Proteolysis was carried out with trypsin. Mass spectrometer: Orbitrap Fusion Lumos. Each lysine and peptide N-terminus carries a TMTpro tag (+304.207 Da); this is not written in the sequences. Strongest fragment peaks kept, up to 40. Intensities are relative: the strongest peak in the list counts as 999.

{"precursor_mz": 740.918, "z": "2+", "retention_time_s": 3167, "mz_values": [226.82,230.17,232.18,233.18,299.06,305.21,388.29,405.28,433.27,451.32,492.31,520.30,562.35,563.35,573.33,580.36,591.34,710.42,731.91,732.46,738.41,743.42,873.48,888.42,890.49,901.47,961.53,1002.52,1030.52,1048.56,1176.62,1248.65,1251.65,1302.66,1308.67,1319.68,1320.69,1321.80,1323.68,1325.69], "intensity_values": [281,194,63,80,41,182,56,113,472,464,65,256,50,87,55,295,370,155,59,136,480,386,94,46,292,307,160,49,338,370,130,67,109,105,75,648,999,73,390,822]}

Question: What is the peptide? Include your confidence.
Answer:
1) QSAFYEK (near certain, 99%)

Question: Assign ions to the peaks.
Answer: [(305.21, "cleaved tag"), (405.28, "a1"), (433.27, "b1"), (451.32, "y1"), (492.31, "a2"), (520.30, "b2"), (562.35, "y2-H2O"), (563.35, "a3"), (573.33, "b3-H2O"), (580.36, "y2"), (591.34, "b3"), (710.42, "a4"), (731.91, "parent-H2O++"), (738.41, "b4"), (743.42, "y3"), (873.48, "a5"), (890.49, "y4"), (901.47, "b5"), (961.53, "y5"), (1002.52, "a6"), (1030.52, "b6"), (1048.56, "y6")]

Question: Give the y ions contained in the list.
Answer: y1, y2, y3, y4, y5 and y6.

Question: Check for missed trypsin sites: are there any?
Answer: None were missed.